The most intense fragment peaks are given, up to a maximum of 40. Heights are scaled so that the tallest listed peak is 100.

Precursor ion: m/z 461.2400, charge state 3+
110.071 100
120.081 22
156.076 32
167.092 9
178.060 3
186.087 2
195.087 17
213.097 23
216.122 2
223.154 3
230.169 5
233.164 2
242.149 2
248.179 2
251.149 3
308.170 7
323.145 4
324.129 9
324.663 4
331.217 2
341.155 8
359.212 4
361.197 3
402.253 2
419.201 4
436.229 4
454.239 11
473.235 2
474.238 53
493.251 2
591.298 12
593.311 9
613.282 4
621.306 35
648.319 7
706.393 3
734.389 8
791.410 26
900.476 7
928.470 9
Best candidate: [+229.1629]-EDFIGHLQGH - high
Chemical formula: C59[13C]4H93N16[15N]O18; Mass error: -0.5 ppm; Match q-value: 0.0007; Measured neutral mass: 1380.698 Da; Termini: one end was not made by the enzyme; Order not fixed by the main ion series: none
Matched peaks: 156.076: y1+, 213.097: y2+, 341.155: y3+, 454.239: y4+, 591.298: y5+, 648.319: y6+, 324.663: y6++, 359.212: b1+, 474.238: b2+, 621.306: b3+, 734.389: b4+, 791.410: b5+, 928.470: b6+, 195.087: y2-H2O+, 323.145: y3-H2O+, 324.129: y3-NH3+, 436.229: y4-H2O+, 331.217: a1+, 593.311: a3+, 706.393: a4+, 900.476: a6+, 186.087: int QG, 223.154: int HL-CO, 242.149: int LQ, 251.149: int HL, 308.170: int IGH, 110.071: immonium H, 120.081: immonium F, 230.169: whole tag

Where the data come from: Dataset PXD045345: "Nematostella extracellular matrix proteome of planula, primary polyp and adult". Source organism: Nematostella vectensis. Protein cleavage by trypsin. Acquisition was done on Q Exactive.